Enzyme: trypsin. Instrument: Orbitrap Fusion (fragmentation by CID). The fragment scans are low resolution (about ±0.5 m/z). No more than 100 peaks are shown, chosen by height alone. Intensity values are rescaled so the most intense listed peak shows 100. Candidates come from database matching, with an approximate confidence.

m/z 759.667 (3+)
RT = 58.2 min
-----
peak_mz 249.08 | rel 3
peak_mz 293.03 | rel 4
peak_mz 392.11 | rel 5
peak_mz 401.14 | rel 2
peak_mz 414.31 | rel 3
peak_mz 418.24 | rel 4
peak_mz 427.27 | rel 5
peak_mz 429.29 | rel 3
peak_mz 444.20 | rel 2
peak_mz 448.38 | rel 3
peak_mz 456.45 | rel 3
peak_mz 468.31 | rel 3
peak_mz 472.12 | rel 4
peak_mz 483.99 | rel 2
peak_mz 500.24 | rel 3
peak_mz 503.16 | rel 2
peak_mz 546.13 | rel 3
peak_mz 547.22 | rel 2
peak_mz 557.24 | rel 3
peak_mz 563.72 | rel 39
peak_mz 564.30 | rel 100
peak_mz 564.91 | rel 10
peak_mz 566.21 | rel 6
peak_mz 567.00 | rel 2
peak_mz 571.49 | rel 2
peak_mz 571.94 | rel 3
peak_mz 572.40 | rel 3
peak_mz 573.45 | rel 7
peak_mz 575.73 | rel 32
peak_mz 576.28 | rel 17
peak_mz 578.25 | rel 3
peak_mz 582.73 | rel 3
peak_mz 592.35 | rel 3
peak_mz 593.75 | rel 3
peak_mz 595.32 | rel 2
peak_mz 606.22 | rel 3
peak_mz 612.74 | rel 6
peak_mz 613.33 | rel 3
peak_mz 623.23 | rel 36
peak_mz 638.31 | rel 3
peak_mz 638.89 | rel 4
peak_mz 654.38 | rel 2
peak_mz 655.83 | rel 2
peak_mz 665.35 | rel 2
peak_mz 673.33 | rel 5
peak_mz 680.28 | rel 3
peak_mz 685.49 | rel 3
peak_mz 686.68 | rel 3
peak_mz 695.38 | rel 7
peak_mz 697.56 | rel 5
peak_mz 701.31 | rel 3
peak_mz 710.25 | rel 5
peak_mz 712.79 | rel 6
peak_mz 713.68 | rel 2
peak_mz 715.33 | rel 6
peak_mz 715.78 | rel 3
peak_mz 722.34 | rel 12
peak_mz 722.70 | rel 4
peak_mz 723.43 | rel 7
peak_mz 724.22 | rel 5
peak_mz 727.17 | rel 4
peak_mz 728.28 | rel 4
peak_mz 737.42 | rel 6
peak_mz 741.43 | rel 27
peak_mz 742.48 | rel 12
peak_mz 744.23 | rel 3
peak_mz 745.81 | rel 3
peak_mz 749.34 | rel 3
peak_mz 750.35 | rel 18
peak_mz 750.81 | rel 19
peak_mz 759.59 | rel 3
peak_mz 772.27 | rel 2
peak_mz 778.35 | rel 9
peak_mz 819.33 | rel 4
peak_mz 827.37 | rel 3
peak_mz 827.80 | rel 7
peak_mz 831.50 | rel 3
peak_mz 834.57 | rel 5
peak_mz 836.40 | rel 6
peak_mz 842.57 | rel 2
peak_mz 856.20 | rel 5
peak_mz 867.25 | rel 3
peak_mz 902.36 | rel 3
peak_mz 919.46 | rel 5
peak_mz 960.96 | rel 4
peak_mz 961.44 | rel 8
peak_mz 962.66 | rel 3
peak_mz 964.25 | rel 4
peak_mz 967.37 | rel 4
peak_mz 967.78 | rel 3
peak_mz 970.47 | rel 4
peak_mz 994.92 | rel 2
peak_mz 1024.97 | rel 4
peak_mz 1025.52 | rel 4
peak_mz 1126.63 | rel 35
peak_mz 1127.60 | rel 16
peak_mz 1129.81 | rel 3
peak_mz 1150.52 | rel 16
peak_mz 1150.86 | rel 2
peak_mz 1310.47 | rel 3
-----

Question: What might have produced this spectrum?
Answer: YLTEHPDPNNENMVGYNNR
Estimated probability: 98%

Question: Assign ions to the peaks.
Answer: 566.21: y_4; 623.23: y_5; 722.34: y_6; 967.37: y_8; 741.43: b_6; 1310.47: b_11; 778.35: b_13^2; 249.08: a_2; 742.48: b_6 iso1